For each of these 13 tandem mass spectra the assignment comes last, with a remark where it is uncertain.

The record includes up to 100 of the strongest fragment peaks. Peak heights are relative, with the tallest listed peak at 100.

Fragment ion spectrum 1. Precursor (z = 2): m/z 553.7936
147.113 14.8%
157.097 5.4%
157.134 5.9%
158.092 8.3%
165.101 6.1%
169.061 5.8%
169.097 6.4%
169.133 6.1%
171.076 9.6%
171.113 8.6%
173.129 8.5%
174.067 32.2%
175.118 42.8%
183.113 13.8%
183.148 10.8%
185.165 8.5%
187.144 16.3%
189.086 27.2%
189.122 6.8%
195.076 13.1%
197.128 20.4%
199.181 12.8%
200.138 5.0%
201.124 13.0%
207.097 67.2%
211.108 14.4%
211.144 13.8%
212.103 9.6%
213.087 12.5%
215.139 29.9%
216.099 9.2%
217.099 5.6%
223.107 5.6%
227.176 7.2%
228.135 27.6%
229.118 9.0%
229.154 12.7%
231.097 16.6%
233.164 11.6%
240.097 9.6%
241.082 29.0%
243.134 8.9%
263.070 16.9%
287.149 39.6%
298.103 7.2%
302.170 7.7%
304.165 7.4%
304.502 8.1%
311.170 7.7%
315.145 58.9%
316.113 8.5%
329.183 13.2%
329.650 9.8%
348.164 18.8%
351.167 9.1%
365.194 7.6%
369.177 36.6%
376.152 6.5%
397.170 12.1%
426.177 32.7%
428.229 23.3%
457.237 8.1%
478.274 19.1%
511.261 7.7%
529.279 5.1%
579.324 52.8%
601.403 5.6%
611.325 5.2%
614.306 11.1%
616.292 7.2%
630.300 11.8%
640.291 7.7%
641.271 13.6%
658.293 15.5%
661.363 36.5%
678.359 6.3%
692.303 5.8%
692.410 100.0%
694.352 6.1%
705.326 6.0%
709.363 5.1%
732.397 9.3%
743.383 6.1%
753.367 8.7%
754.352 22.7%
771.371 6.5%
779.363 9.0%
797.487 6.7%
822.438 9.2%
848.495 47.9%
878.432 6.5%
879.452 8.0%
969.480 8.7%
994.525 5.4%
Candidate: EEGVLTLW(kyn)R
Confidence: 0.90
Modifications: oxidation to kynurenine on W8
Fragment assignments: 175.12: y1, 365.19: y2, 478.27: y3, 579.32: y4, 692.41: y5, 848.50: y7, 316.11: b3, 158.09: y1-NH3, 348.16: y2-NH3, 241.08: b2-H2O, 298.10: b3-H2O, 397.17: b4-H2O, 231.10: a2

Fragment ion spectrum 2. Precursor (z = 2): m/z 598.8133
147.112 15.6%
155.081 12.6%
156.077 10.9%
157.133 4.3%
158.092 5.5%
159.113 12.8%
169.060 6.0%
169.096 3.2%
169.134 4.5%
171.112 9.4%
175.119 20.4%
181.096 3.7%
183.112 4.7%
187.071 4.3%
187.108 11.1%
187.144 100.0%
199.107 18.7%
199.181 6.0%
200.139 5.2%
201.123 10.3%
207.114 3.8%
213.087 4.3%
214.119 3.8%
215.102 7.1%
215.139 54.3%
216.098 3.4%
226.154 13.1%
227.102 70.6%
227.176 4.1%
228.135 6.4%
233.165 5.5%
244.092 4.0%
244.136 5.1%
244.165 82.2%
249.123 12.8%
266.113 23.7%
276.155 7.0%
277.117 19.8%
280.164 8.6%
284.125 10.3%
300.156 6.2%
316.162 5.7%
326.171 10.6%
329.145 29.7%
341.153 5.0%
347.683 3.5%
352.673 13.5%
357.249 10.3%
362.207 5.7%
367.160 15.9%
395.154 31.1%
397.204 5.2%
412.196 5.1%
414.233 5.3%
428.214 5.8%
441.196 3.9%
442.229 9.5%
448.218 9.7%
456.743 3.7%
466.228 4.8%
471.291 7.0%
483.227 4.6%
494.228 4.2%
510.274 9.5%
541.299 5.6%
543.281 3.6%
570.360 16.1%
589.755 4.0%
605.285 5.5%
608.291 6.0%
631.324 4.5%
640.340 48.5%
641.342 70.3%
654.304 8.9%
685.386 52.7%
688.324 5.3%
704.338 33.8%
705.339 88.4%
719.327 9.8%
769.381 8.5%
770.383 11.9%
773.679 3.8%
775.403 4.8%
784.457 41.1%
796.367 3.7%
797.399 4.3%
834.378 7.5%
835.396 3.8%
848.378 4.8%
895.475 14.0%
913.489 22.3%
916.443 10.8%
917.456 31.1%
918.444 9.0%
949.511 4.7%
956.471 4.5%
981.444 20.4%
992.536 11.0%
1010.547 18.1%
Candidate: EGPEVDVNLPK
Confidence: 0.99
Modifications: none
Cleavage: one end was not made by the enzyme
Fragment assignments: 147.11: y1, 244.17: y2, 357.25: y3, 471.29: y4, 570.36: y5, 685.39: y6, 784.46: y7, 913.49: y8, 1010.55: y9, 187.07: b2, 284.13: b3, 226.15: y2-H2O, 992.54: y9-H2O, 169.06: b2-H2O, 266.11: b3-H2O, 395.15: b4-H2O, 494.23: b5-H2O, 326.17: int(PEV), 329.15: int(DVN), 428.21: int(VDVN), 441.20: int(PEVD), 442.23: int(DVNL), 654.30: int(PEVDVN)

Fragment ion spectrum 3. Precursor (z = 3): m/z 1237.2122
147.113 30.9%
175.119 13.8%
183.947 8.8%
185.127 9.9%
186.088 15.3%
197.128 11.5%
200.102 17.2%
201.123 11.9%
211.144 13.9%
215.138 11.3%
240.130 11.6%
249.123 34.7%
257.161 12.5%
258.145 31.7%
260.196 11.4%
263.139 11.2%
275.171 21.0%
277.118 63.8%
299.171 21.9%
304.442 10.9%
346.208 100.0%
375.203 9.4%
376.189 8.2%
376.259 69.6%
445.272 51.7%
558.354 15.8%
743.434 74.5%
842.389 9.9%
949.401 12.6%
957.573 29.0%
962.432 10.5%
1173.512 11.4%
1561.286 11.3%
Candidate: FEVYDTHGPSGFSCQEDDFLGGMECTLGQIVAQK at M+1
Confidence: 0.75
Close rivals: FEVYDTHGPSGFSCQ(deam)EDDFLGGMECTLGQIVAQK (0.15)
Fragment assignments for the first candidate: 147.11: y1, 275.17: y2, 346.21: y3, 445.27: y4, 558.35: y5, 743.43: y7, 957.57: y9, 277.12: b2, 376.19: b3, 949.40: b8, 257.16: y2-H2O, 258.15: y2-NH3, 249.12: a2, 186.09: int(GQ), 197.13: int(TL-H2O), 200.10: int(AQ), 215.14: int(TL), 263.14: int(VY), 299.17: int(LGQ), 375.20: int(FLGG)

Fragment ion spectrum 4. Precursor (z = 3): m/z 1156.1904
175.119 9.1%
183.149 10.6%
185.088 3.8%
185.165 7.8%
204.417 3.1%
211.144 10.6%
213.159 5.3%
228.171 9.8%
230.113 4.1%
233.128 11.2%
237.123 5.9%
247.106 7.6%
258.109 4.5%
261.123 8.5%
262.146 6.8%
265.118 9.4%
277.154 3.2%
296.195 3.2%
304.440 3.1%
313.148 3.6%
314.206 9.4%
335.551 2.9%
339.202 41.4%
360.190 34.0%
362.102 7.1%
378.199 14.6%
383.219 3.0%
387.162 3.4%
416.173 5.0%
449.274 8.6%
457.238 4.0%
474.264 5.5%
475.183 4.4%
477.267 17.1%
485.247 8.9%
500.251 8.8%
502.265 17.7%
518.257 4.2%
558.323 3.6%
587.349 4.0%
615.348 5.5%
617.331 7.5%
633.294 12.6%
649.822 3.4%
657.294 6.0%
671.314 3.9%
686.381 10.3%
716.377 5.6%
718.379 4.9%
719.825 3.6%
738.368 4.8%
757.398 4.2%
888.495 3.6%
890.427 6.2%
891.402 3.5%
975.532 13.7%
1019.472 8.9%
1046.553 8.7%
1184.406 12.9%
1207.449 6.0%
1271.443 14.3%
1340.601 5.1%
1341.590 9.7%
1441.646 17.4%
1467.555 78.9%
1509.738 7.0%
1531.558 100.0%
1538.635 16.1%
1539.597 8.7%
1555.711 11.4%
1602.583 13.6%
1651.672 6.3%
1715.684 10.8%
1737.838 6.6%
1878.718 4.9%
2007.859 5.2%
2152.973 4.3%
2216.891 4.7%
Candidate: YTIVVSATASDAAPLQYLAPYSGC[+119.0041]SM[+15.9949]GEYFR
Confidence: 0.40
Close rivals: something else (0.60)
Fragment assignments: 175.12: y1, 485.25: y3, 671.31: y5, 1184.41: y9, 1271.44: y10, 1531.56: y12, 1602.58: y13, 1715.68: y14, 1878.72: y15, 2216.89: y18, 265.12: b2, 378.20: b3, 477.27: b4, 1207.45: y10-CH4SO, 1467.56: y12-CH4SO, 1651.67: y14-CH4SO, 247.11: b2-H2O, 360.19: b3-H2O, 558.32: b5-H2O, 888.50: b9-H2O, 975.53: b10-H2O, 237.12: a2, 449.27: a4, 258.11: int(DAA), 296.20: int(TIV-H2O), 314.21: int(TIV), 339.20: int(PLQ), 502.27: int(PLQY), 615.35: int(PLQYL), 686.38: int(PLQYLA)

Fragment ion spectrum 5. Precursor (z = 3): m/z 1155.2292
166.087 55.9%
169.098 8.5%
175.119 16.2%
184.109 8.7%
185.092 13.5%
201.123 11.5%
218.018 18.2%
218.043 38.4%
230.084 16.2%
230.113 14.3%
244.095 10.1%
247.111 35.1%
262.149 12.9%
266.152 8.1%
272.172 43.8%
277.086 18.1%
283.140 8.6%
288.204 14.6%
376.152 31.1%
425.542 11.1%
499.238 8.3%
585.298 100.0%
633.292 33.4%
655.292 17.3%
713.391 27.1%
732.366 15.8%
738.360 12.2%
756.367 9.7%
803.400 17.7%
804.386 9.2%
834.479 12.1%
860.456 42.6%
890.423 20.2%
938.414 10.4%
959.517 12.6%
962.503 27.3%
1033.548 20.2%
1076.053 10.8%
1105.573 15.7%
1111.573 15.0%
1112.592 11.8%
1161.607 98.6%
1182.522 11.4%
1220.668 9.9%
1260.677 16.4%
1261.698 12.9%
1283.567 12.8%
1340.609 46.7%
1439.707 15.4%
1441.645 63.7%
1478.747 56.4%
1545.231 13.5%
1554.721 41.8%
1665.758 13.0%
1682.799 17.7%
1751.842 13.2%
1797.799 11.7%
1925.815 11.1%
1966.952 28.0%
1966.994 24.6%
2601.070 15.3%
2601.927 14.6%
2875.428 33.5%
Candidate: VM(ox)EPDPNSENIAAISQSSVGSDLFVFKPSEPR
Confidence: 0.90
Modifications: oxidation on M2
Fragment assignments: 175.12: y1, 272.17: y2, 585.30: y5, 713.39: y6, 860.46: y7, 959.52: y8, 1478.75: y13, 1966.99: y18, 1076.05: y20++, 1111.57: y21++, 1682.80: y31++, 247.11: b2, 376.15: b3

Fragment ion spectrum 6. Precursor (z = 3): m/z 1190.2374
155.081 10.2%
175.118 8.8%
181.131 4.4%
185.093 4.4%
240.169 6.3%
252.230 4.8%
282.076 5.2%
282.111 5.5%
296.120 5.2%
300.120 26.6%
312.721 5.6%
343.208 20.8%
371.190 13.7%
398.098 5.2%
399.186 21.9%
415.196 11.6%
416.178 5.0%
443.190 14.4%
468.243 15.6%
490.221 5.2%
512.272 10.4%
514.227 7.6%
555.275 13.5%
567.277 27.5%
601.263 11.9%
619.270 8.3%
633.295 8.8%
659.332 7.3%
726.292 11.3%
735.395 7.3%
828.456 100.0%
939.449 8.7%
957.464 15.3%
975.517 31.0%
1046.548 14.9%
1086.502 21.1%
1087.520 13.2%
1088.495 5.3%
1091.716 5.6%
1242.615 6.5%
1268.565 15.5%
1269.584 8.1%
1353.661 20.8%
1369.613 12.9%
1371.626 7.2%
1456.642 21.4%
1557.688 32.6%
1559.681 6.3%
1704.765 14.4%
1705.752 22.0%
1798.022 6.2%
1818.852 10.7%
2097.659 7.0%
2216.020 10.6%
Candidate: EPSFASPAGLEPGLPSDVLFTSTC[+119.0041]AFPSSTLPAR
Confidence: 0.40
Close rivals: something else (0.60)
Fragment assignments: 175.12: y1, 343.21: y3, 828.46: y8, 975.52: y9, 1046.55: y10, 1268.57: y11, 1369.61: y12, 1456.64: y13, 1557.69: y14, 1704.77: y15, 2216.02: y20, 619.27: b6, 957.46: b10, 1086.50: b11, 1353.66: b14, 296.12: b3-H2O, 443.19: b4-H2O, 514.23: b5-H2O, 601.26: b6-H2O, 939.45: b10-H2O, 155.08: int(PG), 185.09: int(PS), 371.19: int(AGLE), 399.19: int(PSDV), 468.24: int(PAGLE), 567.28: int(PGLPSD), 659.33: int(PSDVLF)

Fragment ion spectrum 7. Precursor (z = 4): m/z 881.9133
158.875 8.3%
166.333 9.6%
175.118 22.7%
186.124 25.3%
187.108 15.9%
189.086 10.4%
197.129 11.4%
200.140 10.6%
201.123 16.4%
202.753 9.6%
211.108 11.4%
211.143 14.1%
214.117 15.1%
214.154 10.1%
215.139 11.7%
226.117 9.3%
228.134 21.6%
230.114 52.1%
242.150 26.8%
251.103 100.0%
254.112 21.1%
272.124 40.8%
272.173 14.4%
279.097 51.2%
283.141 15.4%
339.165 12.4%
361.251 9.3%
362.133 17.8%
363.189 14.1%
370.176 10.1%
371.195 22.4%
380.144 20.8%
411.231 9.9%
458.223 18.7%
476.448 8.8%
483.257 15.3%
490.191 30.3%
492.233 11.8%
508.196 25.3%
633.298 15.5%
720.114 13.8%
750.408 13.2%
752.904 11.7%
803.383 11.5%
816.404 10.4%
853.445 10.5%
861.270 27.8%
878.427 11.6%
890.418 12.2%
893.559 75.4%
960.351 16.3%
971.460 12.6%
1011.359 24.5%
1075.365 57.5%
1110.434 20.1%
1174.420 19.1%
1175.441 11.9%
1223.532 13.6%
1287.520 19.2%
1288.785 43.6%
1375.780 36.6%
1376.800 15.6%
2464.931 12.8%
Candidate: DYTQINVGNLELSANHNILQIVDVC[+119.0041]M[+15.9949]ESEK
Confidence: 0.40
Close rivals: something else (0.60)
Fragment assignments: 363.19: y3, 492.23: y4, 861.27: y6, 960.35: y7, 1075.37: y8, 1174.42: y9, 1287.52: y10, 279.10: b2, 380.14: b3, 508.20: b4, 1110.43: y9-CH4SO, 1223.53: y10-CH4SO, 362.13: b3-H2O, 490.19: b4-H2O, 816.40: b7-H2O, 251.10: a2

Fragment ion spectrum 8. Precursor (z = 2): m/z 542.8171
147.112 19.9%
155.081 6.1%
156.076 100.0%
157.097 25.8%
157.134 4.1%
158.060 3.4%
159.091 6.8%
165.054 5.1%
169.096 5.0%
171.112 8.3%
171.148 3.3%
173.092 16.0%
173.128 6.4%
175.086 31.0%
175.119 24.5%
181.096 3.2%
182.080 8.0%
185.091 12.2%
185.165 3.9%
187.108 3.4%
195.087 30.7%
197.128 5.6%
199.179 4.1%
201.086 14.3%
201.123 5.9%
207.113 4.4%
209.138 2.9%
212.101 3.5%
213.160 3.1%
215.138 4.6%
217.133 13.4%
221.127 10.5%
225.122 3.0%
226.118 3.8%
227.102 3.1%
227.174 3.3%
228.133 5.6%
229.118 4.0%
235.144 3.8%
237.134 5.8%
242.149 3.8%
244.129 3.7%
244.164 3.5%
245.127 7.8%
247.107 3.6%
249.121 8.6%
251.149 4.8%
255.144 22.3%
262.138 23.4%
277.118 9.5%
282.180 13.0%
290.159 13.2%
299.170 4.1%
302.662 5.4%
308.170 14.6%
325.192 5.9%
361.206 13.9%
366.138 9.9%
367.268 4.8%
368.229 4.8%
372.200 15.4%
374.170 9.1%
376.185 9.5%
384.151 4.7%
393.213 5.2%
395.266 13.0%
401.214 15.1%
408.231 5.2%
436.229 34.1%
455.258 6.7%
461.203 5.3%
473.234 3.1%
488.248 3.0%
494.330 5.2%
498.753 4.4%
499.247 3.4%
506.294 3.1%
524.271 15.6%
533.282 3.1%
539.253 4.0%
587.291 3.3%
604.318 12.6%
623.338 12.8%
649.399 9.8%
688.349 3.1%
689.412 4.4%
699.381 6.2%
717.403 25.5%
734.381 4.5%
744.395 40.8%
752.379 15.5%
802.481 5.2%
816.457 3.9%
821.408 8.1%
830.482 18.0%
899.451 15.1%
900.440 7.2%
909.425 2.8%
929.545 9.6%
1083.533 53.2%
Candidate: HGLQPALLVH
Confidence: 0.99
Modifications: none
Cleavage: one end was not made by the enzyme
Fragment assignments: 156.08: y1, 255.14: y2, 368.23: y3, 649.40: y6, 195.09: b2, 308.17: b3, 436.23: b4, 533.28: b5, 604.32: b6, 302.66: b6++, 717.40: b7, 830.48: b8, 929.55: b9, 237.13: y2-H2O, 290.16: b3-H2O, 587.29: b6-NH3, 408.23: a4, 689.41: a7, 282.18: int(PAL), 299.17: int(GLQ), 395.27: int(PALL), 494.33: int(PALLV)

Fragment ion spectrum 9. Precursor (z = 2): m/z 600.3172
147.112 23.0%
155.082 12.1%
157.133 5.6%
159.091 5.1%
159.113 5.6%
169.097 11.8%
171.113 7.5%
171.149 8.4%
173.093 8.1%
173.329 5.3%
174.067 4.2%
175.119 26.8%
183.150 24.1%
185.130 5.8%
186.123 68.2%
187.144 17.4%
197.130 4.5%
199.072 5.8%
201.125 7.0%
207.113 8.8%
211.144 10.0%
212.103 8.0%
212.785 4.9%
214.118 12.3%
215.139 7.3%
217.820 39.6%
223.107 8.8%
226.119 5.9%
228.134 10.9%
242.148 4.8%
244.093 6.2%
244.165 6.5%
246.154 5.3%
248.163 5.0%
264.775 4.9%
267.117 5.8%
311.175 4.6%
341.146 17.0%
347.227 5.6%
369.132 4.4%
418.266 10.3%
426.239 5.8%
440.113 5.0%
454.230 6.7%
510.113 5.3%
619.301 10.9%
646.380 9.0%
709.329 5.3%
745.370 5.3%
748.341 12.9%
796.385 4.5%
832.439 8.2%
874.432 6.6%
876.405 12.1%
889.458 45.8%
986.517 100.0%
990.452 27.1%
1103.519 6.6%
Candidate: NVPGGEIDASLK
Confidence: 0.99
Modifications: none
Cleavage: one end was not made by the enzyme
Fragment assignments: 147.11: y1, 347.23: y3, 418.27: y4, 646.38: y6, 832.44: y8, 889.46: y9, 986.52: y10, 214.12: b2, 311.18: b3, 186.12: a2, 212.10: int(PGG), 244.09: int(GGE), 341.15: int(PGGE), 454.23: int(PGGEI)

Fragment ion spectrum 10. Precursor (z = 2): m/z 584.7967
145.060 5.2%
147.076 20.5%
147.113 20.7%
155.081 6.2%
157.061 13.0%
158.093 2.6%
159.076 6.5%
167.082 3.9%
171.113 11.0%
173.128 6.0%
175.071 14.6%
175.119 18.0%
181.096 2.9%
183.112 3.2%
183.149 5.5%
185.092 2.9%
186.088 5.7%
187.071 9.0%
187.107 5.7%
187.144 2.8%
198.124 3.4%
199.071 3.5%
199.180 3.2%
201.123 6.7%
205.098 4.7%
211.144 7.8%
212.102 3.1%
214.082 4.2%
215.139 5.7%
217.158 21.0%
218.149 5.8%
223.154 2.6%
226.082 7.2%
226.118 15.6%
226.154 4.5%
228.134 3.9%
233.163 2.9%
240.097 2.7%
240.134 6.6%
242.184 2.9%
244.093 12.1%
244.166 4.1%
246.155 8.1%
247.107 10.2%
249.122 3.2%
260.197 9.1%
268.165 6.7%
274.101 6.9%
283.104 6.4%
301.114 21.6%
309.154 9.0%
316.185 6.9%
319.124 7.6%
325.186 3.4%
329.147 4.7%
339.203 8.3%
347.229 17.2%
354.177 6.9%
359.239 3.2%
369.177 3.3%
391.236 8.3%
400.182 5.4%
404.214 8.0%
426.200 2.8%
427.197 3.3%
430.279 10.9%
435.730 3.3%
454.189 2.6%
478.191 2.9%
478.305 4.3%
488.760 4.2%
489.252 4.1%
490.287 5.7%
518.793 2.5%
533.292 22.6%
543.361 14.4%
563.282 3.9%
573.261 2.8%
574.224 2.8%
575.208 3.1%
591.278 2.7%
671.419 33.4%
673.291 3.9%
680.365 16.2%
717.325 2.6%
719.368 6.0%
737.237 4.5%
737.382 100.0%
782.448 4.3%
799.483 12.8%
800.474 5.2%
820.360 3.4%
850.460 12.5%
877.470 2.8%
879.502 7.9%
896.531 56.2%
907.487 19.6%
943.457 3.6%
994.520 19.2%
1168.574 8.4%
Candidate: SSSGIGFGESLK
Confidence: 0.99
Modifications: none
Cleavage: one end was not made by the enzyme
Fragment assignments: 147.11: y1, 260.20: y2, 347.23: y3, 533.29: y5, 680.37: y6, 737.38: y7, 850.46: y8, 907.49: y9, 994.52: y10, 175.07: b2, 319.12: b4, 242.18: y2-H2O, 719.37: y7-H2O, 488.76: y10-H2O++, 489.25: y10-NH3++, 157.06: b2-H2O, 244.09: b3-H2O, 301.11: b4-H2O, 147.08: a2, 228.13: int(GIG), 274.10: int(GES)

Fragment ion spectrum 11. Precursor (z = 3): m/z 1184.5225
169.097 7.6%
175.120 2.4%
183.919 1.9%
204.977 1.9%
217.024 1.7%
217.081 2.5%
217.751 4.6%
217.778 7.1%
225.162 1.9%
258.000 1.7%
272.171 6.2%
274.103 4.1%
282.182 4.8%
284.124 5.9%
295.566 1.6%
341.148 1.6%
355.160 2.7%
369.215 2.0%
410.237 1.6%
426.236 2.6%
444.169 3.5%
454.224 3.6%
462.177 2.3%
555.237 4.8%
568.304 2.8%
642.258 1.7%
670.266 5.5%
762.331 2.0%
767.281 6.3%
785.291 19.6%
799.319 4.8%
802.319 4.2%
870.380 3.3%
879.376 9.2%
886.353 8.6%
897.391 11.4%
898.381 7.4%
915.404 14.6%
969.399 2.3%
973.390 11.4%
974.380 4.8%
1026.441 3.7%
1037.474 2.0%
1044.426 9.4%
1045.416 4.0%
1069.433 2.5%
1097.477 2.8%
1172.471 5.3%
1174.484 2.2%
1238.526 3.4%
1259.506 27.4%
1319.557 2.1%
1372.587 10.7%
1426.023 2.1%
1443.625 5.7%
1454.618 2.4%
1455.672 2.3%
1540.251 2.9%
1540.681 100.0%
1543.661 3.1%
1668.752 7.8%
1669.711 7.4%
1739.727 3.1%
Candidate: SEGSTPADGLPGEAAEDDLAGAPALSQASSGTC[+119.0041]FPR
Confidence: 0.35
Close rivals: something else (0.65)
Fragment assignments: 175.12: y1, 272.17: y2, 799.32: y6, 886.35: y7, 973.39: y8, 1044.43: y9, 1172.47: y10, 1259.51: y11, 1372.59: y12, 1443.63: y13, 1540.68: y14, 1668.75: y16, 870.38: y17++, 217.08: b2, 274.10: b3, 462.18: b5, 802.32: b9, 915.40: b10, 762.33: y14-NH3++, 1097.48: y21-H2O++, 444.17: b5-H2O, 897.39: b10-H2O, 169.10: int(PA), 282.18: int(PAL), 284.12: int(PAD), 355.16: int(PGEA), 369.22: int(PALS), 555.24: int(PGEAAE), 568.30: int(PALSQA)

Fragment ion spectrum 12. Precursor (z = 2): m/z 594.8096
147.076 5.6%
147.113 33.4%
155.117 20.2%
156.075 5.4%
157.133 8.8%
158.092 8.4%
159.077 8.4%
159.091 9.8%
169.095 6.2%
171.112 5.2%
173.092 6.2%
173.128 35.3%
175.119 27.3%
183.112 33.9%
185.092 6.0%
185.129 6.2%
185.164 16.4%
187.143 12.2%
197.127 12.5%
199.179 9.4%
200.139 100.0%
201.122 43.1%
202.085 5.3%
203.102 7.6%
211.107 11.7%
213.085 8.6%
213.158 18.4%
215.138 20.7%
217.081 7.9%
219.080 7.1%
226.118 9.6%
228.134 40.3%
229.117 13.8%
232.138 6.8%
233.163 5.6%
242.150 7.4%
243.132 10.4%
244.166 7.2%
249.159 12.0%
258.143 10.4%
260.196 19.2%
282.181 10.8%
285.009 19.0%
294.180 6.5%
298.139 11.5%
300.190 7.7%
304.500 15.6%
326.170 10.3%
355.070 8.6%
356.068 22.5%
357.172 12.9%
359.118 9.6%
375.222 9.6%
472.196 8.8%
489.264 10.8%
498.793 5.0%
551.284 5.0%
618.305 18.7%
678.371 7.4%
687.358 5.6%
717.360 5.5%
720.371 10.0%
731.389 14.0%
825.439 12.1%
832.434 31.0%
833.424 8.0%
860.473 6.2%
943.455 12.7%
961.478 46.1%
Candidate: NLETLENDIK
Confidence: 0.99
Modifications: none
Cleavage: one end was not made by the enzyme
Fragment assignments: 147.11: y1, 260.20: y2, 375.22: y3, 489.26: y4, 618.31: y5, 731.39: y6, 832.43: y7, 961.48: y8, 228.13: b2, 357.17: b3, 211.11: b2-NH3, 200.14: a2, 359.12: int(END)

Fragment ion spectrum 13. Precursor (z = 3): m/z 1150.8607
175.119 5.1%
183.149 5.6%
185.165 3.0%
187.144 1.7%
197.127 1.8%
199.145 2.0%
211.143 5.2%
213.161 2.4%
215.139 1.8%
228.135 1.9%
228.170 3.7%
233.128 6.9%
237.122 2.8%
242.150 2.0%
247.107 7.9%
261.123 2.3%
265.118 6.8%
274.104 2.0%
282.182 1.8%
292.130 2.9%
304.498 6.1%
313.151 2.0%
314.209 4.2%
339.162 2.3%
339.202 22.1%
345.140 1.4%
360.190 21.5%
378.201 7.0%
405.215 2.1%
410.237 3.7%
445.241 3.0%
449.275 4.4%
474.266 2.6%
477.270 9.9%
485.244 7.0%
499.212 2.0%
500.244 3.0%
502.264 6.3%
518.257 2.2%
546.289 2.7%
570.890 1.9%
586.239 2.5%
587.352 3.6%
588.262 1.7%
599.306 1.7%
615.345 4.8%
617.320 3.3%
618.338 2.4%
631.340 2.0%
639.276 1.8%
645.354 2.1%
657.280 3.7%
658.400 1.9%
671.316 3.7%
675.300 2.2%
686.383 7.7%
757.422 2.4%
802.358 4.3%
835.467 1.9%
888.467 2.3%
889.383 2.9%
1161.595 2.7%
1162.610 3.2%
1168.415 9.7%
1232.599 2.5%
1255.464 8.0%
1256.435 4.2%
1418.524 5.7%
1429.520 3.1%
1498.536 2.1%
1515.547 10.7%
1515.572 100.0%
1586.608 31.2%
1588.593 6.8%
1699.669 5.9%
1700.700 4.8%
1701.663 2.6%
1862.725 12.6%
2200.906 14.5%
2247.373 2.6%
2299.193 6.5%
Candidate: YTIVVSATASDAAPLQYLAPYSGC[+119.0041]SMGEYFR
Confidence: 0.40
Close rivals: something else (0.60)
Fragment assignments: 175.12: y1, 485.24: y3, 671.32: y5, 802.36: y6, 889.38: y7, 1168.42: y9, 1255.46: y10, 1418.52: y11, 1515.57: y12, 1586.61: y13, 1699.67: y14, 1862.73: y15, 2200.91: y18, 265.12: b2, 378.20: b3, 477.27: b4, 835.47: b8, 1498.54: y12-NH3, 247.11: b2-H2O, 360.19: b3-H2O, 645.35: b6-H2O, 888.47: b9-H2O, 1161.60: b12-H2O, 1232.60: b13-H2O, 237.12: a2, 449.28: a4, 183.15: int(PL-CO), 185.17: int(IV-CO), 187.14: int(TI-CO), 197.13: int(TI-H2O), 199.15: int(VV), 211.14: int(PL), 213.16: int(IV), 215.14: int(TI), 233.13: int(PY-CO), 242.15: int(LQ), 261.12: int(PY), 274.10: int(ASD), 282.18: int(APL), 292.13: int(QY), 314.21: int(TIV), 339.20: int(PLQ), 345.14: int(ASDA), 405.22: int(LQY), 410.24: int(APLQ), 445.24: int(YLAP), 502.26: int(PLQY), 615.35: int(PLQYL), 686.38: int(PLQYLA)

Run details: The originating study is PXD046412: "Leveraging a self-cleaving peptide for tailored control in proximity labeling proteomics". The material is from Homo sapiens. The study tests a T2A self-cleaving peptide and a non-cleavable mutant as matched controls for TurboID proximity labeling, so that the protein of interest is present in both experimental and control setups. It is applied to find interactors of the glucocorticoid receptor and the SARS-CoV-2 nucleocapsid and NSP7 proteins in doxycycline-inducible human cells. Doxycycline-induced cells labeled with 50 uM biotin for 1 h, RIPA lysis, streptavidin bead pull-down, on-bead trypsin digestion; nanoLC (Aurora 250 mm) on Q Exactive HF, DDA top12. Enzymatic digestion was performed using trypsin. Note that the instrument was Q Exactive HF. Fragments with a clear isotope pattern were recalculated as singly charged ions.